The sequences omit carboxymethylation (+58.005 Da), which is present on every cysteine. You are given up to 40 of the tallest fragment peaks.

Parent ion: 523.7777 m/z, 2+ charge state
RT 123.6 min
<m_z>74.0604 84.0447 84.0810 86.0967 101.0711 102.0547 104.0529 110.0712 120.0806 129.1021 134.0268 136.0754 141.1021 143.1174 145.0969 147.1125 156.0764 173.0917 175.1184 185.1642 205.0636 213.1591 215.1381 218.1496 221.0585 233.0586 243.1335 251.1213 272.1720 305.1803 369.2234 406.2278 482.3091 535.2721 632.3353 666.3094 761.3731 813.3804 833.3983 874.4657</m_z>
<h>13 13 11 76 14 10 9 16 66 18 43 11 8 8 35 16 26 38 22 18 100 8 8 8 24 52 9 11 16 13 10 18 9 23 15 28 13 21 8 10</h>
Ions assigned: 175.1184 y1 | 632.3353 y5 | 761.3731 y6 | 874.4657 y7 | 173.0917 b2 | 74.0604 a1 | 145.0969 a2 | 84.0447 imm E-H2O | 86.0967 imm L/I | 101.0711 imm Q | 102.0547 imm E
Match: TALEEQLSR
Confidence: very high, 99%
Modified residues: none; Calculated monoisotopic mass: 1045.5404 Da; Explained intensity: 30%; Measured neutral mass: 1045.541 Da; Order not fixed by the main ion series: T1-A2, E5-S8
Further peaks fit a co-eluting peptide: CAFMETSAK (2+), giving 147.1125 y1 | 218.1496 y2 | 233.0586 b2 | 305.1803 y3 | 406.2278 y4 | 535.2721 y5 | 666.3094 y6 | 813.3804 y7

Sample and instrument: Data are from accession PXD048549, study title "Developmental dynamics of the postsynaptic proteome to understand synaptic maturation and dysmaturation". The study covers Callithrix jacchus and Mus musculus. Proteins were digested with trypsin. Instrument used: Q Exactive HF-X. Fragmentation used: HCD.